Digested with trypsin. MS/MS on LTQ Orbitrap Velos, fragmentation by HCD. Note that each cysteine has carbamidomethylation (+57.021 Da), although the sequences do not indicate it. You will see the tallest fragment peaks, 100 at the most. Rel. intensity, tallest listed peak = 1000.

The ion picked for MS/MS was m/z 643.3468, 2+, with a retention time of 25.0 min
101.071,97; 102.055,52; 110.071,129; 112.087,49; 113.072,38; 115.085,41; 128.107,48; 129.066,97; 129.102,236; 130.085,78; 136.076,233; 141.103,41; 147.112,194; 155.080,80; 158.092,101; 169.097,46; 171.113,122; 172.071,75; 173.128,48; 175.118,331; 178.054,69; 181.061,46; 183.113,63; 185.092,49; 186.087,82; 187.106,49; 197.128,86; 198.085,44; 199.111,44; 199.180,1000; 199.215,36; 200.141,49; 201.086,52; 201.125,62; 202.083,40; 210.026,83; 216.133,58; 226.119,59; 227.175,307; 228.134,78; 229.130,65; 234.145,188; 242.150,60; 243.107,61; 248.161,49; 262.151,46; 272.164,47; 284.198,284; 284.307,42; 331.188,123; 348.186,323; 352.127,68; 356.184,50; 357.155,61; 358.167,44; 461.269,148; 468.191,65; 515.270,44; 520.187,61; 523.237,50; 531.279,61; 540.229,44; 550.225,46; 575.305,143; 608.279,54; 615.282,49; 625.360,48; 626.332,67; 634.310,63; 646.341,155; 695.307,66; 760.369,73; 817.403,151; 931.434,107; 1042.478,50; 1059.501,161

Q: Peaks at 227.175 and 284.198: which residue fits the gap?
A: For a gap of 57.023, the match is glycine (G), with residue mass 57.021.

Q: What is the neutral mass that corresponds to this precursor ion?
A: The m/z less the proton mass (1.00728), all multiplied by 2, is 1284.679 Da.

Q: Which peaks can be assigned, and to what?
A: 101.071 internal GA-CO | 129.066 internal GA | 129.102 y1-H2O | 130.085 y1-NH3 | 147.112 y1 | 158.092 internal AN-CO | 171.113 internal LG | 172.071 internal NG | 186.087 internal AN | 199.180 a2 | 200.141 internal NI-CO | 202.083 internal NS | 216.133 y2-H2O | 227.175 b2 | 228.134 internal NI | 234.145 y2 | 242.150 internal LGA | 243.107 internal GAN | 284.198 b3 | 348.186 y3 | 356.184 internal LGAN | 461.269 y4 | 575.305 y5 | 634.310 p-H2O++ | 646.341 y6 | 760.369 y7 | 817.403 y8 | 931.434 y9 | 1042.478 y11-NH3 | 1059.501 y11

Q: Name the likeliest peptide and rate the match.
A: LLGANGNANINSK 0.99

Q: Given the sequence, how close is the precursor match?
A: m/z calculated: 643.3466. Resulting error: +0.3 ppm.